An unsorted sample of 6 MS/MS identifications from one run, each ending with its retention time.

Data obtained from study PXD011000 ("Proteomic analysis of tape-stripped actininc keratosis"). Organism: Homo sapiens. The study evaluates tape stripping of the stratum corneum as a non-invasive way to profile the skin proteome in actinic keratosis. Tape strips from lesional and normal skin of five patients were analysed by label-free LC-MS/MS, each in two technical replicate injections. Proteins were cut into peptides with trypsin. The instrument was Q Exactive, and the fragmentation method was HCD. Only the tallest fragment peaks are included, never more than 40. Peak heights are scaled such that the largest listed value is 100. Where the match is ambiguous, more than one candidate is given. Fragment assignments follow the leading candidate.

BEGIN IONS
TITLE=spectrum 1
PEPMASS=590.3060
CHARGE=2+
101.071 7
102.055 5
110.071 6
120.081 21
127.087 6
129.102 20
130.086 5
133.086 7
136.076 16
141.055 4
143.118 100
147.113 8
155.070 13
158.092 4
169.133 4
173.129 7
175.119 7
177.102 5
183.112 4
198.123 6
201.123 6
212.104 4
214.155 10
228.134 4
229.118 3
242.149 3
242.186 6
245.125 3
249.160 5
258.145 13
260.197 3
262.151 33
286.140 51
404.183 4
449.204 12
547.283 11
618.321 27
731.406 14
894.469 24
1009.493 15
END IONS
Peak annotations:
y1	175.119
y2	262.151
y5	547.283
y6	618.321
y7	731.406
y8	894.469
y9	1009.493
b2	286.140
b3	449.204
y1-NH3	158.092
y2-NH3	245.125
a1	143.118
a2	258.145
int LD-CO	201.123
int LD	229.118
int IAG	242.149
Imm-Y	136.076
Call: [Carbamidomethyl]-IDYIAGLDSR
Estimated confidence: good
RT: 91.7 min

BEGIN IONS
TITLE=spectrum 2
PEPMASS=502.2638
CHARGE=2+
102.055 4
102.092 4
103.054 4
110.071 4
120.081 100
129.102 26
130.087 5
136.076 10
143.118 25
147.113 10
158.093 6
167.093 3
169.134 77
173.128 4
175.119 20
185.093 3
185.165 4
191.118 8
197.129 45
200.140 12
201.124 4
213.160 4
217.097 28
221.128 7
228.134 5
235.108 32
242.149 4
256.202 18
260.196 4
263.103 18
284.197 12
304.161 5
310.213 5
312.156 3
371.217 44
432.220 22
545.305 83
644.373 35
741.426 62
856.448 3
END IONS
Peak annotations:
y1	175.119
y2	304.161
y3	432.220
y4	545.305
y5	644.373
y6	741.426
y6++	371.217
y7	856.448
b2	263.103
y1-NH3	158.093
a2	235.108
int PV-CO	169.134
int VI-CO	185.165
int PV	197.129
int VI	213.160
int IQ	242.149
int PVI	310.213
int DPV	312.156
Imm-E	102.055
Imm-F	120.081
Call: FDPVIQER
Estimated confidence: firm
RT: 72.3 min

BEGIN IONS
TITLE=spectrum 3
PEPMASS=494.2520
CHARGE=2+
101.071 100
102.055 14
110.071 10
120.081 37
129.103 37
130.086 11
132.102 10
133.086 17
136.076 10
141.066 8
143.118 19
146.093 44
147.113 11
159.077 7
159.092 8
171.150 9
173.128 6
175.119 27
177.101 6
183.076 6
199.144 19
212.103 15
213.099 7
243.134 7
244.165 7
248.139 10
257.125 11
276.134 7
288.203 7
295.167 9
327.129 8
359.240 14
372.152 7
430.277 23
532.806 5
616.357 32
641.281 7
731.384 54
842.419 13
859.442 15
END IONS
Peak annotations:
y1	175.119
y2	288.203
y3	359.240
y4	430.277
y5	616.357
y6	731.384
y7	859.442
b2	257.125
b3	372.152
y7-NH3	842.419
a1	101.071
Imm-W	159.092
Call: [Carbamidomethyl]-AQDWAAIR
Estimated confidence: good
RT: 71.4 min

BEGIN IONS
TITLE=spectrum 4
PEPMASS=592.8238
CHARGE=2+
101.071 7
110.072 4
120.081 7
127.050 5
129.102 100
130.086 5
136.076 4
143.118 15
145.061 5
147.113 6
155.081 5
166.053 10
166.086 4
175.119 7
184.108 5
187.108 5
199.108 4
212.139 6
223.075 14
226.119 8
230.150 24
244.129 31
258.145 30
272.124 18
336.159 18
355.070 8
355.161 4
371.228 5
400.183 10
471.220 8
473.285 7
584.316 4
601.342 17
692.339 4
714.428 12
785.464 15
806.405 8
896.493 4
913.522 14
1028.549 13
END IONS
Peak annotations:
y1	175.119
y4	473.285
y5	601.342
y6	714.428
y7	785.464
y8	913.522
y9	1028.549
b2	272.124
b3	400.183
b4	471.220
y8-NH3	896.493
a1	129.102
a2	244.129
parent-NH3++	584.316
Imm-Q	101.071
Call: [Carbamidomethyl]-VDQAIQAQVR
Estimated confidence: good
RT: 56.6 min

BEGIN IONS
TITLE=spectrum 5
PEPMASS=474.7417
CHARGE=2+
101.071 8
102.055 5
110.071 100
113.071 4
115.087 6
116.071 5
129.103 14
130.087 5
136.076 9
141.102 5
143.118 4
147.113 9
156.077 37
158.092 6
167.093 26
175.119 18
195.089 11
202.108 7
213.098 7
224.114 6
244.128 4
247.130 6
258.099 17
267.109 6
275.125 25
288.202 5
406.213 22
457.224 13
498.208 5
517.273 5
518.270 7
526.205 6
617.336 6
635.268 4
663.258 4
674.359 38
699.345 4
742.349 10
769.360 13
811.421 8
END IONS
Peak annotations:
y1	175.119
y5	518.270
y6	617.336
y7	674.359
y8	811.421
y8++	406.213
b2	275.125
y1-NH3	158.092
a2	247.130
int HG-CO	167.093
int HG	195.089
int GVS	244.128
Imm-Q	101.071
Imm-H	110.071
Call: HHGVSQAGR
Estimated confidence: firm
RT: 24.4 min

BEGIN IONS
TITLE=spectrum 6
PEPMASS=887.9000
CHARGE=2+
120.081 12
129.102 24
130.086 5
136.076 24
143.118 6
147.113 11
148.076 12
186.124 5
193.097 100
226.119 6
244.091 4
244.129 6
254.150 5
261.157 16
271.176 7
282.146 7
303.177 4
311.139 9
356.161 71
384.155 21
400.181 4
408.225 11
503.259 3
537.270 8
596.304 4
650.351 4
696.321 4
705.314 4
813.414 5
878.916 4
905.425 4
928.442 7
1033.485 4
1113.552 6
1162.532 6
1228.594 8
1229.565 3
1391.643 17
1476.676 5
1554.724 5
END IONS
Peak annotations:
y1	147.113
y2	261.157
y3	408.225
y4	537.270
y5	650.351
y6	813.414
y7	928.442
y9	1113.552
y10	1228.594
y11	1391.643
y11++	696.321
y12	1554.724
b2	384.155
y1-H2O	129.102
y1-NH3	130.086
y2-NH3	244.129
a1	193.097
a2	356.161
int GK	186.124
Imm-F	120.081
Imm-Y	136.076
Call: [Carbamidomethyl]-YYYDGKDYIEFNK
Estimated confidence: good
RT: 88.6 min